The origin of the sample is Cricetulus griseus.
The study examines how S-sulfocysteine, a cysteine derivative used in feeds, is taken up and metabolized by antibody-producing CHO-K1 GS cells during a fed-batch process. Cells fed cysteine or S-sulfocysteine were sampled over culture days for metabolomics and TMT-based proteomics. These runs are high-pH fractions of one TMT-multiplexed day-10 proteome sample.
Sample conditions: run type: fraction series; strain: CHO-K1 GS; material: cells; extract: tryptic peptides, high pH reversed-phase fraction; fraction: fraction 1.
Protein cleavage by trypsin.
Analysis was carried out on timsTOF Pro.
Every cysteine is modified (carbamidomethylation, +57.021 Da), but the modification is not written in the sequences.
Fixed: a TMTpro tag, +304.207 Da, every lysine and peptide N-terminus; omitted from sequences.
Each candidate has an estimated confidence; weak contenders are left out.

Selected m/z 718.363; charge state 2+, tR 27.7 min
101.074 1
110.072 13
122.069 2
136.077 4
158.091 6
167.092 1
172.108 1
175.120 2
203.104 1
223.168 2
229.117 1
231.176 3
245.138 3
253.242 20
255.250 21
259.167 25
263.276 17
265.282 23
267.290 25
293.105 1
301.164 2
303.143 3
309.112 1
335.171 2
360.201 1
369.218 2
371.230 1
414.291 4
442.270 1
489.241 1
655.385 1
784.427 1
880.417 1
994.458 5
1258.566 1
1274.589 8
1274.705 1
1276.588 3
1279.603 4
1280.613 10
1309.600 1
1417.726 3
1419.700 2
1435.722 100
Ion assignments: 110.072 is imm. H, 136.077 is imm. Y, 158.091 is y1-NH3, 175.120 is y1, 360.201 is y3, 442.270 is b1, 489.241 is y4, 655.385 is b3, 784.427 is b4, 880.417 is y7, 994.458 is y8, 1435.722 is prec
Proposed sequence: HNVEYEQGR, probability 90%
Mods: only the fixed ones
Protein match: Protein CTLA-2-beta (I79_023037, G3IGW0)
Residues: 49-57
Organism: Cricetulus griseus
Measured neutral mass: 1434.711 Da
Stretches of unproven order: Q7-G8